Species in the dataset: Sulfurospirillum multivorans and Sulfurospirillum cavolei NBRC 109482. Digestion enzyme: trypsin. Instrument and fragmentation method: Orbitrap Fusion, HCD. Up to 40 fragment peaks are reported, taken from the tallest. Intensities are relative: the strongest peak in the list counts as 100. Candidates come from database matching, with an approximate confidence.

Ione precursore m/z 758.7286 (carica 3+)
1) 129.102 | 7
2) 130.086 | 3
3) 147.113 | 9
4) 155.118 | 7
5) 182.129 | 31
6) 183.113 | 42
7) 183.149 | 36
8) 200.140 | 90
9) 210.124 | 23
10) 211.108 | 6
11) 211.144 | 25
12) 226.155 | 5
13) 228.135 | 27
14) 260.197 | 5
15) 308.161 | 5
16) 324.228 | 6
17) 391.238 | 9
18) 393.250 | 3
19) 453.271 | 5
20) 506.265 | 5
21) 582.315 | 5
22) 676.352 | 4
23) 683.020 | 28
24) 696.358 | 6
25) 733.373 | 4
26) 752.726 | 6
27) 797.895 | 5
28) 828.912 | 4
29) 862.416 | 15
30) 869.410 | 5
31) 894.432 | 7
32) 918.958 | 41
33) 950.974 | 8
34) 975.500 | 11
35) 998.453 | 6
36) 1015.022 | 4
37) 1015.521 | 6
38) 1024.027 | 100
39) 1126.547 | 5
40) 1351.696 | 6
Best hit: QVPIIEENPKKESFEDMIK
Chance of being right: 0.99
Alternatives: nothing close
Mods: none
Formula: C101H164N24O33S
Calculated mass: 2273.1613 Da
Bonds covered: 14 of 18
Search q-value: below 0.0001
Protein match: Membrane protein (SMUL_0751, A0AA86AJT2)
Protein positions: 78-96
Protein's organism: Sulfurospirillum multivorans
Observed mass: 2273.164 Da
Order not fixed by the main ion series: Q1-V2, P9-K10, S13-E15
Peaks accounted for: 129.102: y1-H2O, 130.086: y1-NH3, 147.113: y1, 183.149: internal PI-CO, 200.140: a2, 210.124: b2-H2O, 211.108: b2-NH3, 211.144: internal PI, 226.155: internal PK, 228.135: b2, 260.197: y2, 308.161: b3-NH3, 324.228: internal PII, 391.238: y3, 453.271: internal PIIE, 506.265: y4, 582.315: internal PIIEE, 676.352: y11++, 683.020: y17+++, 696.358: internal PIIEEN, 733.373: y12++, 752.726: parent-H2O+++, 797.895: y13++, 862.416: y14++, 869.410: y7, 918.958: y15++, 975.500: y16++, 998.453: y8, 1015.022: y17-H2O++, 1015.521: y17-NH3++, 1024.027: y17++, 1126.547: y9, 1351.696: y11